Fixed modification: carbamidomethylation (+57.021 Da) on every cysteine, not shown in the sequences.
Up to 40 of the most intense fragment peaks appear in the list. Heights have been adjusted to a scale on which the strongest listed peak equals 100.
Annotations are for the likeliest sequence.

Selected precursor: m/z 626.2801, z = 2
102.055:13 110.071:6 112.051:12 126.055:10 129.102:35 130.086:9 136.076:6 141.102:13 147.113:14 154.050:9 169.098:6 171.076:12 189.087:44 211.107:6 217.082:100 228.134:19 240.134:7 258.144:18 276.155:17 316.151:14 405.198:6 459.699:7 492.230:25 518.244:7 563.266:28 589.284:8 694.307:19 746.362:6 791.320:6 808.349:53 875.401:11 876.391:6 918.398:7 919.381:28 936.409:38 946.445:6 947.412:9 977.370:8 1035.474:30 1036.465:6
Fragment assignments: 147.113 [y1 +K], 276.155 [y2 +E], 405.198 [y3 +E], 492.230 [y4 +S], 563.266 [y5 +A], 694.307 [y6 +M], 808.349 [y7 +N], 936.409 [y8 +Q], 1035.474 [y9 +V], 518.244 [y9(2+)], 217.082 [b2 +SE], 316.151 [b3 +V], 129.102 [y1-H2O], 130.086 [y1-NH3], 258.144 [y2-H2O], 791.320 [y7-NH3], 918.398 [y8-H2O], 919.381 [y8-NH3], 459.699 [y8-H2O(2+)], 189.087 [a2], 228.134 [VQ internal], 102.055 [imm E]
Proposed sequence: SEVQNMASEEK
Confidence: very high, 99%
Alternatives: none found
Bond coverage: 9 of 10 | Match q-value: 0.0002 | Protein: Isocitrate dehydrogenase [NAD] subunit beta, mitochondrial (IDH3B, O43837) | Position in protein: 86-96 | Species: Homo sapiens | Measured neutral mass: 1250.546 Da | Cleavage: one end was not made by the enzyme

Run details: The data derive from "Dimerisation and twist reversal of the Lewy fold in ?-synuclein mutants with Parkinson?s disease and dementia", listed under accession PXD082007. The sample analysed here came from Homo sapiens. Recorded for this sample: material: brain; extract: sarkosyl-insoluble fraction; method: label-free LC-MS/MS, Q Exactive Plus. The proteins underwent trypsin digestion. Ion dissociation was performed by HCD.